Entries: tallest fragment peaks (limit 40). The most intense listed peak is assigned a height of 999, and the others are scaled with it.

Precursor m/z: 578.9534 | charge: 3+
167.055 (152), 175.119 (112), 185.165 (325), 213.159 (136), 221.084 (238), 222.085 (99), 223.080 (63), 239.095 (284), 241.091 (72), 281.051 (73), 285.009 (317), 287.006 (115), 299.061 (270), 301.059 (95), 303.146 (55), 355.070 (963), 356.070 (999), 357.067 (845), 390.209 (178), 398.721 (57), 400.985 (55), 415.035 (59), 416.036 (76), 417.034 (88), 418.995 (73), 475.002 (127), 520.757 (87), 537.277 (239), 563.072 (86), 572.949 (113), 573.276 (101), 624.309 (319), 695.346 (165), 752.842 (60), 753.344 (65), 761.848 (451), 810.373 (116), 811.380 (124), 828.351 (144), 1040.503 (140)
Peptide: LVYREYTDASFTNR
Confidence in the match: 0.99
Mods: none; Calculated monoisotopic mass: 1733.8373 Da; Mass error: +0.6 ppm; Bond coverage: 8 of 13; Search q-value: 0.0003; Residues whose order the peaks leave open: Y3-T7, T12-N13
Fragment ions:
m/z 175.119: y1
m/z 185.165: a2
m/z 213.159: b2
m/z 390.209: y3
m/z 520.757: b8²⁺
m/z 537.277: y4
m/z 572.949: precursor-H2O³⁺
m/z 573.276: precursor-NH3³⁺
m/z 624.309: y5
m/z 695.346: y6
m/z 752.842: y12-H2O²⁺
m/z 753.344: y12-H2O²⁺ M+1
m/z 761.848: y12²⁺
m/z 810.373: y7
m/z 811.380: y13²⁺
m/z 1040.503: b8

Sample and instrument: Recorded for this sample: material: plasma. Digestion was done with trypsin. Fragmentation was carried out by HCD.